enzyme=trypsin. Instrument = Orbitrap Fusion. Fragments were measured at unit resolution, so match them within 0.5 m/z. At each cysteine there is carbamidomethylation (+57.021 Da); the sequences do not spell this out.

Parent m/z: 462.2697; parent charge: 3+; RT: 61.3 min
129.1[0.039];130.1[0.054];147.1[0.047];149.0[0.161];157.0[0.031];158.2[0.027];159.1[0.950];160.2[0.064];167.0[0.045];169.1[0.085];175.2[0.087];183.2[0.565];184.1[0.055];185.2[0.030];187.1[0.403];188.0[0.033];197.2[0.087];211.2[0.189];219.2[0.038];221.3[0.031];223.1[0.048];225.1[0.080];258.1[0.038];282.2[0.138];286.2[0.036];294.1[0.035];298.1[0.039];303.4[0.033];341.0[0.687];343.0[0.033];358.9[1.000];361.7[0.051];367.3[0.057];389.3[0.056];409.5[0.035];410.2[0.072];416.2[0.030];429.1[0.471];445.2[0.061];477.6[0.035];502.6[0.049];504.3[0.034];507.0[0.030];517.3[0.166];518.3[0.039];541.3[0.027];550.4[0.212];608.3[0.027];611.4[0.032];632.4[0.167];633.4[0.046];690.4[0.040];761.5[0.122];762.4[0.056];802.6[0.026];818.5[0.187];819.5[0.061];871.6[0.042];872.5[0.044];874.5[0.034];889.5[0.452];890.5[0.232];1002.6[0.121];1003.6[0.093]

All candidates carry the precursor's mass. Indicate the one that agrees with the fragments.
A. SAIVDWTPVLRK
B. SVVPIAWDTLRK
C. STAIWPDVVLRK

Best fit: B
How many b and y ions match? 5 for A, 13 for B and 5 for C.

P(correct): 99%
Fragment assignments: y1-H2O+ at 129.1; y1-NH3+ at 130.1; y1+ at 147.1; imm(W) at 159.1; b2-H2O+ at 169.1; b2+ at 187.1; y3+ at 416.2; y7++ at 445.2; y4+ at 517.3; y4+ M+1 at 518.3; y9++ at 550.4; y5+ at 632.4; y5+ M+1 at 633.4; y6+ at 818.5; y6+ M+1 at 819.5; y7-NH3+ at 872.5; y7+ at 889.5; y7+ M+1 at 890.5; y8+ at 1002.6; y8+ M+1 at 1003.6